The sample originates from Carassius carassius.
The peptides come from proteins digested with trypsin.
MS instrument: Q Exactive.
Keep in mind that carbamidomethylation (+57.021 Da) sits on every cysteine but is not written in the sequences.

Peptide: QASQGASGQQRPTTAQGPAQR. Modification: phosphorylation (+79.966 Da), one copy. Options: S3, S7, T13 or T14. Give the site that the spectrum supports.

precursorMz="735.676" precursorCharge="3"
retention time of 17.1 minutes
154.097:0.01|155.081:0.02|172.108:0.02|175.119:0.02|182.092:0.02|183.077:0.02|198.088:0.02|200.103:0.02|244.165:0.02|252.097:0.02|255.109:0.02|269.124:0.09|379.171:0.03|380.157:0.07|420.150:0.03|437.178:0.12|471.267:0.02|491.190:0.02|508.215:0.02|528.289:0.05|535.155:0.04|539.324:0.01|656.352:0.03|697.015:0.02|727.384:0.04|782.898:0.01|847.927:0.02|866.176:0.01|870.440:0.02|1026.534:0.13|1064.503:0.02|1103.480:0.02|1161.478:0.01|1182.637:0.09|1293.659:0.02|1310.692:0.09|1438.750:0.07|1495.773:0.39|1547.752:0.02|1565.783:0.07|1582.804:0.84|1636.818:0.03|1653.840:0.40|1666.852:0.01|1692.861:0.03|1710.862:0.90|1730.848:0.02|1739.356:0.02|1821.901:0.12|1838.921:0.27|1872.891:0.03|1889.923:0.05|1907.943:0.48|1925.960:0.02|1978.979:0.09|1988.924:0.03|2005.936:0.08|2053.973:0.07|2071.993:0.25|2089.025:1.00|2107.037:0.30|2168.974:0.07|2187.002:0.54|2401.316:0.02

S3 fits y15 at 1582.804, y16 at 1653.840 and y17 at 1710.862; the alternative, S7, fails to. Checked against y15 at 1582.804, y16 at 1653.840 and y17 at 1710.862: S3 fits, no fit for T13. Take y15 at 1582.804, y16 at 1653.840 and y17 at 1710.862: this evidence fits S3 and not T14. site: S3 | peptide: QAS[Phospho]QGASGQQRPTTAQGPAQR.

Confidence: 99%
Annotation: 155.081 = internal GP, 172.108 = a2, 175.119 = y1, 182.092 = b2-H2O, 183.077 = b2-NH3, 200.103 = b2, 269.124 = b3-H3PO4, 471.267 = y4, 528.289 = y5, 535.155 = b5-NH3, 656.352 = y6, 727.384 = y7, 782.898 = y15-H2O++, 1026.534 = y10, 1161.478 = b11-H2O, 1182.637 = y11, 1293.659 = y12-NH3, 1310.692 = y12, 1438.750 = y13, 1495.773 = y14, 1565.783 = y15-NH3, 1582.804 = y15, 1636.818 = y16-NH3, 1653.840 = y16, 1692.861 = y17-H2O, 1710.862 = y17, 1821.901 = y18-NH3, 1838.921 = y18, 1907.943 = y19-H3PO4, 1978.979 = y20-H3PO4, 2005.936 = y19